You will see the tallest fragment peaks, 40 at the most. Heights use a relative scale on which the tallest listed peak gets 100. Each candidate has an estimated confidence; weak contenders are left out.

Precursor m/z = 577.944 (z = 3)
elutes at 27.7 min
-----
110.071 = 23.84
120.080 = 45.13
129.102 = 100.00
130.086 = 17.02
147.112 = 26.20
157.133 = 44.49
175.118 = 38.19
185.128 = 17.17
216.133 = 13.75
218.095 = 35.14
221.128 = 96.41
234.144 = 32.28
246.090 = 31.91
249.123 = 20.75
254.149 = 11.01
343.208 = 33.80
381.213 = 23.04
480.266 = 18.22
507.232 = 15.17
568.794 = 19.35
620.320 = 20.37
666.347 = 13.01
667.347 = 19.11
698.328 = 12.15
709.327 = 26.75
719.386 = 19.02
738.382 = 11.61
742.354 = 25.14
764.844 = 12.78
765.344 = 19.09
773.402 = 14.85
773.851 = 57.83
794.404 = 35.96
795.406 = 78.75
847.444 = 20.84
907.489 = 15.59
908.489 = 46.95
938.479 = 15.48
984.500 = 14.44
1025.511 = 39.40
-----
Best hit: TFAQDGQHQVLSMNR [99%]
Mods: none; Chemical formula: C72H114N24O24S; Monoisotopic mass: 1730.8159 Da; Bonds covered: 7 of 14; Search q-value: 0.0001; Taxon: Homo sapiens; Observed mass: 1730.810 Da; Stretches of unproven order: T1-F2, A3-Q7, S12-N14
Peak assignments:
-----
110.071 = 23.84 = imm(H)
120.080 = 45.13 = imm(F)
129.102 = 100.00 = ?
130.086 = 17.02 = ?
147.112 = 26.20 = ?
157.133 = 44.49 = ?
175.118 = 38.19 = y1
185.128 = 17.17 = ?
216.133 = 13.75 = ?
218.095 = 35.14 = ?
221.128 = 96.41 = a2
234.144 = 32.28 = ?
246.090 = 31.91 = ?
249.123 = 20.75 = b2
254.149 = 11.01 = ?
343.208 = 33.80 = ?
381.213 = 23.04 = ?
480.266 = 18.22 = ?
507.232 = 15.17 = y4
568.794 = 19.35 = ?
620.320 = 20.37 = y5
666.347 = 13.01 = ?
667.347 = 19.11 = ?
698.328 = 12.15 = y12-17^2
709.327 = 26.75 = ?
719.386 = 19.02 = y6
738.382 = 11.61 = ?
742.354 = 25.14 = y13^2
764.844 = 12.78 = ?
765.344 = 19.09 = ?
773.402 = 14.85 = ?
773.851 = 57.83 = ?
794.404 = 35.96 = ?
795.406 = 78.75 = ?
847.444 = 20.84 = y7
907.489 = 15.59 = ?
908.489 = 46.95 = ?
938.479 = 15.48 = ?
984.500 = 14.44 = y8
1025.511 = 39.40 = ?
-----
Probably co-isolated: KSDVETIFSK [z=2] - y1 147.11, b2 216.13, y2 234.14, y3 381.21, b7 773.40, y8 938.48, y9 1025.51

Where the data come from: The sample was sourced from Homo sapiens. Conditions of this sample: strain: A549; material: cell lysate immunoprecipitate; genotype: FGFR3 overexpression; extract: anti-FLAG immunoprecipitation. The protease here was trypsin. Instrument: Orbitrap Exploris 480; fragmentation: HCD.